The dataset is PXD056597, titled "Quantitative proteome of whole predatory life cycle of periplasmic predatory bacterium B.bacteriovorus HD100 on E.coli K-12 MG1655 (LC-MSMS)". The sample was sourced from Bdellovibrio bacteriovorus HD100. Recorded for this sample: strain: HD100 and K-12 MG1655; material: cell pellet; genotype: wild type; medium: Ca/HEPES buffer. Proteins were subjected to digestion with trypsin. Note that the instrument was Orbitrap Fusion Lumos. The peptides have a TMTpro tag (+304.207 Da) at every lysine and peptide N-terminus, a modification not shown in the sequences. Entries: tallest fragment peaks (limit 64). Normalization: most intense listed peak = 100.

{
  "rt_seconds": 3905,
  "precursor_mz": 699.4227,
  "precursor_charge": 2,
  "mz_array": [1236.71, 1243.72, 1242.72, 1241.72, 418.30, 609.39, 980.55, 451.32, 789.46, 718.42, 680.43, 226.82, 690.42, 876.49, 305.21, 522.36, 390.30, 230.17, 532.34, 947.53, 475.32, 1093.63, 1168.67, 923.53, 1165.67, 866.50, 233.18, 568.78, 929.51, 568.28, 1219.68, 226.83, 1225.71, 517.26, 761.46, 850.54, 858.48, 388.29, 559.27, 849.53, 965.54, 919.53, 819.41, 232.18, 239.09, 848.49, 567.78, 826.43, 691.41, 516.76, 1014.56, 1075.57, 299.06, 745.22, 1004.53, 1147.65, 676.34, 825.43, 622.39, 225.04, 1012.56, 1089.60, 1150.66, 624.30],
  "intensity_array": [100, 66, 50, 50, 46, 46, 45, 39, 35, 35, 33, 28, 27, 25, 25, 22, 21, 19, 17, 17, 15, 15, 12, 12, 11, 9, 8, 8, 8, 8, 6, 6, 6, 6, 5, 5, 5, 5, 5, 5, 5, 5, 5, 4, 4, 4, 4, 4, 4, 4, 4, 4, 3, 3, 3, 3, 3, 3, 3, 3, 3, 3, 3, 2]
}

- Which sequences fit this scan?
  LGGWASAK
Assignment confidence: near certain, 99%

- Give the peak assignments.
  * 305.21 = tag ion
* 390.30 = a1
* 418.30 = b1
* 451.32 = y1
* 475.32 = b2
* 522.36 = y2
* 532.34 = b3
* 609.39 = y3
* 680.43 = y4
* 690.42 = p-H2O²⁺
* 718.42 = b4
* 761.46 = a5
* 789.46 = b5
* 848.49 = y5-H2O
* 858.48 = b6-H2O
* 866.50 = y5
* 876.49 = b6
* 919.53 = a7
* 923.53 = y6
* 929.51 = b7-H2O
* 947.53 = b7
* 980.55 = y7

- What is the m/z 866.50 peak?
  m/z 866.50 = y5; the last 5 residues (WASAK), charge 1+.

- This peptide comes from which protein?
  Aconitate hydratase A (leuC, Q6MJJ3), residues 209 to 216.